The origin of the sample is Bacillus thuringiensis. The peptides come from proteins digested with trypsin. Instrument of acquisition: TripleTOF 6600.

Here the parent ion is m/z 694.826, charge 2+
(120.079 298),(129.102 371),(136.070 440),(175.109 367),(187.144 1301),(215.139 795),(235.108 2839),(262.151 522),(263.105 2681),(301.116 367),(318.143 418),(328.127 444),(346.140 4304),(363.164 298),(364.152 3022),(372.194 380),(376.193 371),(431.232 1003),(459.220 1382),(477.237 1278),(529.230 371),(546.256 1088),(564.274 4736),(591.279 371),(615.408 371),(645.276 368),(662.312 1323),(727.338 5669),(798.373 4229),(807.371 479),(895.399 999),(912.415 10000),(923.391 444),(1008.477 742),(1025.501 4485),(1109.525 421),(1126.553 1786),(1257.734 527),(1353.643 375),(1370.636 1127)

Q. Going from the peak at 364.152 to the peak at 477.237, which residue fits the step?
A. Here the gap is 113.085, a match for leucine or isoleucine (L/I) with its residue mass of 113.084.

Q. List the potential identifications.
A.
  DFTLNAYSTNSR (confidence 0.99)

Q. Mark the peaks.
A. imm. F (120.079), internal-TL-CO (187.144), internal-TL (215.139), a2 (235.108), y2 (262.151), b2 (263.105), b3-H2O (346.140), b3 (364.152), y3 (376.193), b4-H2O (459.220), b4 (477.237), y5-H2O (546.256), y5 (564.274), b5 (591.279), b6 (662.312), y6 (727.338), y7 (798.373), b7-H2O (807.371), b8-NH3 (895.399), b8 (912.415), y9-NH3 (1008.477), y9 (1025.501), y10-NH3 (1109.525), y10 (1126.553)

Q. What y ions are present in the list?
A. y2, y3, y5, y6, y7, y9 and y10.

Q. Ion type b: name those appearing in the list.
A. b2, b3, b4, b5, b6 and b8.

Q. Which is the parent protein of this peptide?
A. Pesticidal crystal protein Cry6Aa (cry6Aa, Q45757), residues 379 to 390; the same sequence is also encoded elsewhere (other genes: 1).

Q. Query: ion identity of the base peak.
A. m/z 912.415 is labelled b8, which refers to the first 8 residues (DFTLNAYS), charge 1+.